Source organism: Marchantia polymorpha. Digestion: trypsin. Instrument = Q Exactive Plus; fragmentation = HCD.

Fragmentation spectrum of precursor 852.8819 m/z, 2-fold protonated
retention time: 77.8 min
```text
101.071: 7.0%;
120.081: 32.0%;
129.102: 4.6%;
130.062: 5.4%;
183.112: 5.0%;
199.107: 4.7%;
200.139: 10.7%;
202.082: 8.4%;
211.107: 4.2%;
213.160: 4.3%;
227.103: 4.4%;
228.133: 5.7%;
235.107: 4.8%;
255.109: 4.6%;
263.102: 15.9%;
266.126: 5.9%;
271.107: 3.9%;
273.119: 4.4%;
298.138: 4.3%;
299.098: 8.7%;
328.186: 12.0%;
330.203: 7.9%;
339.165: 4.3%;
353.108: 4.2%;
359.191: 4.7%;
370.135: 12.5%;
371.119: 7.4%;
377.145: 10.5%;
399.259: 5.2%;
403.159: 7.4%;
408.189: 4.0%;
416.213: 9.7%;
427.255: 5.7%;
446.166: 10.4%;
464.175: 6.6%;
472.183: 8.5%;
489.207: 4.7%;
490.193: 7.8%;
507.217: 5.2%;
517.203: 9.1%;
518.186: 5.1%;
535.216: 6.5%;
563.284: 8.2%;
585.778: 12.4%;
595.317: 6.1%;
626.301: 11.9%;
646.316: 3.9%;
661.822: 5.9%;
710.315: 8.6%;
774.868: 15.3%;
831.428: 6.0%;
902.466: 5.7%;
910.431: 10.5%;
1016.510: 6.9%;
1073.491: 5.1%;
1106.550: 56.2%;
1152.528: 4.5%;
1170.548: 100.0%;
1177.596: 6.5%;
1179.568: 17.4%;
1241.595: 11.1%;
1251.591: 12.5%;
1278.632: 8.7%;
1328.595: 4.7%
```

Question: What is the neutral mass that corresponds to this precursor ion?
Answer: (m/z − 1.00728) × 2 = 1703.749 Da.

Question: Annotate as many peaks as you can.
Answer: {"y3 +PDK": 359.191, "y4 +G": 416.213, "y5 +F": 563.284, "y6 +M(ox)": 710.315, "y8 +SI": 910.431, "y9 +Y": 1073.491, "y10 +P": 1170.548, "y10 2+": 585.778, "y11 +A": 1241.595, "b2 +FD": 263.102, "b3 +N": 377.145, "b4 +S": 464.175, "b5 +A": 535.216, "y1-H2O": 129.102, "y6-CH4SO": 646.316, "y10-CH4SO": 1106.550, "y10-H2O": 1152.528, "b4-H2O": 446.166, "b5-H2O": 517.203, "b5-NH3": 518.186, "a2": 235.107, "a5": 507.217, "NS internal": 202.082, "NSA-H2O internal": 255.109, "NSA internal": 273.119, "imm F": 120.081}

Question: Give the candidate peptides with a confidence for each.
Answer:
1. FDNSAPYSIM(ox)FGPDK (99%)
Likely also present: VLDVVYNASNNELVR [z=2] - b2 213.160, b3 328.186, b4 427.255, y7 831.428, y8 902.466, y9 1016.510, y10 1179.568